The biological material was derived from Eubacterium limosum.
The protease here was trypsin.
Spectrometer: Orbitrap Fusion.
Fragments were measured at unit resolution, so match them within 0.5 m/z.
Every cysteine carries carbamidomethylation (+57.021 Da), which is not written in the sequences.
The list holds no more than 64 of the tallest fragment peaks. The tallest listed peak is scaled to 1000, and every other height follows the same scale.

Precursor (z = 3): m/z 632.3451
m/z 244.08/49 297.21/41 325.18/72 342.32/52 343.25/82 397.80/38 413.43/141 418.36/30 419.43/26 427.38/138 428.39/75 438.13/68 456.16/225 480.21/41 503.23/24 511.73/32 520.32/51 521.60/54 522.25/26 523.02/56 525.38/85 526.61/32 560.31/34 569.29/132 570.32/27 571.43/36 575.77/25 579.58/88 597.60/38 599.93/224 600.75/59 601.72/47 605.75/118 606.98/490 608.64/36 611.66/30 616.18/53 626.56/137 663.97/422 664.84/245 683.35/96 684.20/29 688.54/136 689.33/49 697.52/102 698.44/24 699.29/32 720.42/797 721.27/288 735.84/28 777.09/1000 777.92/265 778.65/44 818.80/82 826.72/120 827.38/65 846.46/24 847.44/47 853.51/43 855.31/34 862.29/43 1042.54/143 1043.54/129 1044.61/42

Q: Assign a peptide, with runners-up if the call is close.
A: GDAVLIQRPVYYPFTR
Estimated probability: 99%
Next best: none found

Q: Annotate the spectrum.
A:
b3: 244.08
b4-H2O: 325.18
b4: 343.25
b8²⁺: 427.38
b5: 456.16
y4-NH3: 503.23
y4: 520.32
b10²⁺: 525.38
b6: 569.29
b6 isotope: 570.32
y9²⁺: 599.93
b11²⁺: 606.98
precursor-H2O³⁺: 626.56
y10²⁺: 663.97
y5: 683.35
y5 isotope: 684.20
b12²⁺: 688.54
b7: 697.52
b7 isotope: 698.44
y11²⁺: 720.42
y12²⁺: 777.09
y13²⁺: 826.72
y6: 846.46
b8: 853.51
y8: 1042.54

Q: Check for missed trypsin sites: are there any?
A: Missed cleavages: none.

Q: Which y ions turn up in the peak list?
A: y4, y5, y6, y8, y9, y10, y11, y12 and y13.

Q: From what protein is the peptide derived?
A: cysteine-S-conjugate beta-lyase (B2M23_08260, A0AAC9W309), residues 111 to 126 (not unique: other genes encoding it, 1).

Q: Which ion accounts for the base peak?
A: m/z 777.09 represents y12²⁺, namely the last 12 residues (LIQRPVYYPFTR), charge 2+.